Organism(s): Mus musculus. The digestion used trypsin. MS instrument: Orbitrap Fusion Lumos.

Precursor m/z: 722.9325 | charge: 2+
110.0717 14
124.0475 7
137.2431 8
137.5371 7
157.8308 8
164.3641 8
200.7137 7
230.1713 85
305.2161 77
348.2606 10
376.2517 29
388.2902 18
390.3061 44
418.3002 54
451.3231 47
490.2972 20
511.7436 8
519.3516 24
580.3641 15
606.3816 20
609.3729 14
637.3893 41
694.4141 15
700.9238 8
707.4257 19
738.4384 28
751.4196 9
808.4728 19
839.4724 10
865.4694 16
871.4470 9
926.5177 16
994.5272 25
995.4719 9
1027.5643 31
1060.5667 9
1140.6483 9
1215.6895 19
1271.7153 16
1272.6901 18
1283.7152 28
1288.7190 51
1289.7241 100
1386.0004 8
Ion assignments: y1 +K[TMTpro] 451.3231, y2 +E 580.3641, y3 +G 637.3893, y4 +T 738.4384, y5 +T 839.4724, y6 +S 926.5177, y7 +T 1027.5643, b1 +[TMTpro]-I 418.3002, b2 +T 519.3516, b3 +S 606.3816, b4 +T 707.4257, b5 +T 808.4728, b7 +GE 994.5272, a1 390.3061, cleaved tag 305.2161
Peptide: [TMTpro]-ITSTTGEK[TMTpro]
Estimated confidence: near certain
Modifications: a TMTpro tag on the N-terminus and a TMTpro tag on K8 | Calculated mass: 1443.8430 Da | Mass error: +5.1 ppm | Bonds covered: 7 of 7 | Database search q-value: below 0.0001 | Organism: Mus musculus | Precursor neutral mass: 1443.850 Da